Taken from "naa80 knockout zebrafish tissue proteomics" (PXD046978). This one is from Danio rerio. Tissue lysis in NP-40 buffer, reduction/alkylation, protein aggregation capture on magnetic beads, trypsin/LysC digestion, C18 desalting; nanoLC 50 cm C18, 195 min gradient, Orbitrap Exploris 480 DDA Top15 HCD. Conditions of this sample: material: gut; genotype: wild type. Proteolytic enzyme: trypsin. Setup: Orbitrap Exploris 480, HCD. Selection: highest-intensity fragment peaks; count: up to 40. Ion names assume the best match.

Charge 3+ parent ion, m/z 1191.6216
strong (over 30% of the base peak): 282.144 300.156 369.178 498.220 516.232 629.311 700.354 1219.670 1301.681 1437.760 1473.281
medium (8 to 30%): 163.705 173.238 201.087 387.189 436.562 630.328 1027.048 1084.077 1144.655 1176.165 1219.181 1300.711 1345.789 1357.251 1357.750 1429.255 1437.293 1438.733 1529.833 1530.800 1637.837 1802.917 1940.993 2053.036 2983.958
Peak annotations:
ion	m/z
y10	1144.655
y16	1802.917
y18(2+)	1027.048
y22(2+)	1219.181
y23(2+)	1300.711
y24(2+)	1357.251
b2	201.087
b3	300.156
b4	387.189
b5	516.232
b6	629.311
b7	700.354
b3-H2O	282.144
b4-H2O	369.178
b5-H2O	498.220
y24(2+) M+1	1357.750
Possible peptides:
#1 [+42.0106]-ASVSELAC[+57.0215]IYSALILHDDEVTVTEDKLNALIK: 0.90
Chemical formula: C157H258N38O54S
Source protein: Large ribosomal subunit protein P1 (rplp1, Q6P5K5)
Location: 2-33
Observed mass: 3571.843 Da